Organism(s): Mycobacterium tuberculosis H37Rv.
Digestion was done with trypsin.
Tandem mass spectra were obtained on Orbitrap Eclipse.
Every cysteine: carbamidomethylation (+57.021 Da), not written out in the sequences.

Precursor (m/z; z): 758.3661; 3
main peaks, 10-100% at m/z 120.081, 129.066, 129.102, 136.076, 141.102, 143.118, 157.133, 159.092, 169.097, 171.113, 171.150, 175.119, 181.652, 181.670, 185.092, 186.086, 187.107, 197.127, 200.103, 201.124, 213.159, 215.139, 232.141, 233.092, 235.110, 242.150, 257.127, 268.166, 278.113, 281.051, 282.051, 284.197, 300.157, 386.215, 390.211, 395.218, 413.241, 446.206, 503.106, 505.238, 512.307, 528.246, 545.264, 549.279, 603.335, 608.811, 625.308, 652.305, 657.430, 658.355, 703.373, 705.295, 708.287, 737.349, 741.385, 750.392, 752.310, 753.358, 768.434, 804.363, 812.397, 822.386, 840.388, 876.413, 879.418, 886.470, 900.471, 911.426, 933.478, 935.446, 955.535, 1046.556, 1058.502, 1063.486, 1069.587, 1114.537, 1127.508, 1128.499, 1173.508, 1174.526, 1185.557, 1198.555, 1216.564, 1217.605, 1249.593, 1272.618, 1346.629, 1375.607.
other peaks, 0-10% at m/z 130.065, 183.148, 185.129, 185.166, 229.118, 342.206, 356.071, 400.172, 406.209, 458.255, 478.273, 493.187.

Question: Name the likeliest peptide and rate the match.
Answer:
  YNPAVIAQAFATM[+15.9949]GCLYPNR - 99%

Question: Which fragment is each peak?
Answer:
imm. F: 120.081
imm. Y: 136.076
y1: 175.119
int(PAV): 268.166
b2: 278.113
int(AVI): 284.197
y3: 386.215
b4: 446.206
b5-NH3: 528.246
b5: 545.264
y4: 549.279
b6: 658.355
y6: 822.386
y7: 879.418
y9: 1127.508
y10: 1198.555
Probably co-isolated: AVEIVGQAMTTDFASTFDGSAR (3+), giving b2 171.113, b3 300.157, y4 390.211, b4 413.241, y5 505.238, b5 512.307, y6 652.305, y7 753.358, y8 840.388, y9 911.426, y13 1375.607